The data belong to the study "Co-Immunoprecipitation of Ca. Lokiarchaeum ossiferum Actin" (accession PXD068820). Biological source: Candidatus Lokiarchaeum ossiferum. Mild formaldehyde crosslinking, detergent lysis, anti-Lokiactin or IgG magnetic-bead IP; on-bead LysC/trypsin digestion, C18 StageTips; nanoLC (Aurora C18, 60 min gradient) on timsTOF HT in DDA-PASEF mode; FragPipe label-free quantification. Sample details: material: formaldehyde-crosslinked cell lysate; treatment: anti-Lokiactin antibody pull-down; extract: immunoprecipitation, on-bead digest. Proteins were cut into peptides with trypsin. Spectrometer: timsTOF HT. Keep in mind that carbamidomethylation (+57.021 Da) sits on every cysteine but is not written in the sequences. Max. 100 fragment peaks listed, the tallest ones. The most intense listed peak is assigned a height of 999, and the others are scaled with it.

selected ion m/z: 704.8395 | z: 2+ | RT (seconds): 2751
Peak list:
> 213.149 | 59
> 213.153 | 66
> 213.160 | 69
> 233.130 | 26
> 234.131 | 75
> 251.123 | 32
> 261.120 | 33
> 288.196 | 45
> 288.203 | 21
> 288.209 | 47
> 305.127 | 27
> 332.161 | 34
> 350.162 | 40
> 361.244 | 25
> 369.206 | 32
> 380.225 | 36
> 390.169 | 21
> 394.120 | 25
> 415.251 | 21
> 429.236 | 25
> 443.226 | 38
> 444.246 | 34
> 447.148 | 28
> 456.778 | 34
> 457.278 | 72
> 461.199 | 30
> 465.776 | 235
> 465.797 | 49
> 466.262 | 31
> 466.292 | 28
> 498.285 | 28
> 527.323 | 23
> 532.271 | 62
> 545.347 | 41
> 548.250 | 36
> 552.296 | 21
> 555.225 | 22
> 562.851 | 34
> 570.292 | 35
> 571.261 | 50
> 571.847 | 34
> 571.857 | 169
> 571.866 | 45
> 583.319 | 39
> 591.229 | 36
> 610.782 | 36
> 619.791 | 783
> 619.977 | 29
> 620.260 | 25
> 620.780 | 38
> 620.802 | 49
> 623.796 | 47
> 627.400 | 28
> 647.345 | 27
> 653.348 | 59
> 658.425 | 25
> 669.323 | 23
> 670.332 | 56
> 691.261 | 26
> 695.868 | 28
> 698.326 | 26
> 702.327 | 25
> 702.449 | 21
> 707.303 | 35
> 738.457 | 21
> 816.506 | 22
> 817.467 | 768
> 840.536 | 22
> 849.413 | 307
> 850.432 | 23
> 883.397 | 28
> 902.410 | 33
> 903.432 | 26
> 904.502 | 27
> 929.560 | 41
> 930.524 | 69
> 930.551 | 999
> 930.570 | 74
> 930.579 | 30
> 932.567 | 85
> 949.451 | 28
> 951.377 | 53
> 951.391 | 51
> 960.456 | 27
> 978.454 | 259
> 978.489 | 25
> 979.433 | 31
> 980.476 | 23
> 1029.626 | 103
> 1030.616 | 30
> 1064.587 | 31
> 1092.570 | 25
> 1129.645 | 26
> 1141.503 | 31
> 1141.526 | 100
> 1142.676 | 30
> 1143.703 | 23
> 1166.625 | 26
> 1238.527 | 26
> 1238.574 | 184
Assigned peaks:
  619.791 y10++
  849.413 y7
  978.454 y8
  1238.574 y10
  1141.526 y9
  532.271 y4
  571.261 y9++
  610.782 y10-H2O++
  707.303 int PYESMV
  960.456 y8-H2O
  669.323 y11++
  288.203 y2
  390.169 int PYE
Top hit: AVPYESMVEDIR, 0.99
Formula: C61H97N15O21S; Calculated mass: 1407.6704 Da; Error: -4.2 ppm; Matched intensity: 27%; Cleavages seen: 7 of 11; Order taken from the database: S6-V8, E9-D10, I11-R12